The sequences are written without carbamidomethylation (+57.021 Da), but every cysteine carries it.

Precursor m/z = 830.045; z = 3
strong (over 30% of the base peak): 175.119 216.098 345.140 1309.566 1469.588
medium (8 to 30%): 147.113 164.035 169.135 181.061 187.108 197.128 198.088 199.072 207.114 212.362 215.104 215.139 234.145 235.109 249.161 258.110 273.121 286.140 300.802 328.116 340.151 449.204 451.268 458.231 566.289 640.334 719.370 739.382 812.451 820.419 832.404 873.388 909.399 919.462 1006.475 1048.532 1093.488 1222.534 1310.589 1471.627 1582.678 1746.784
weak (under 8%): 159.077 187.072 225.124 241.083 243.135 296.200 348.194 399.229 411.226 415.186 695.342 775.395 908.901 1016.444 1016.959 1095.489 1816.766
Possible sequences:
#1 SQEIDVAYICSESSSHEDYIR 0.90
Theoretical neutral mass: 2487.0860 Da | Intensity explained: 62% | Cleavages seen: 16 of 20 | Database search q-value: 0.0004 | Source protein: Biliverdin reductase A (Blvra, P46844) | Organism: Rattus norvegicus | Precursor neutral mass: 2487.113 Da
Peak identities:
216.098 → b2
345.140 → b3
1469.588 → y12
1309.566 → y11
175.119 → y1
286.140 → DVA internal
1093.488 → y9
1582.678 → y13
199.072 → b2-NH3
451.268 → y3
328.116 → b3-NH3
449.204 → DVAY internal
187.108 → DV-CO internal
215.104 → DV internal
1006.475 → y8
1222.534 → y10
198.088 → b2-H2O
832.404 → y6
235.109 → AY internal
215.139 → EI-CO internal
258.110 → QE internal
207.114 → AY-CO internal
458.231 → b4
873.388 → y14²⁺
566.289 → y4
225.124 → EI-H2O internal
1816.766 → y15
243.135 → EI internal
695.342 → y5
908.901 → y15²⁺
348.194 → AYI internal

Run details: Species sampled: Rattus norvegicus. Sample details: strain: Sprague-Dawley; material: liver; treatment: none (standard diet alone); dose: 0 mg/kg body weight; medium: standard diet; time: 12 weeks. Protease: trypsin. For these measurements the instrument was Q Exactive and fragmentation was done by HCD.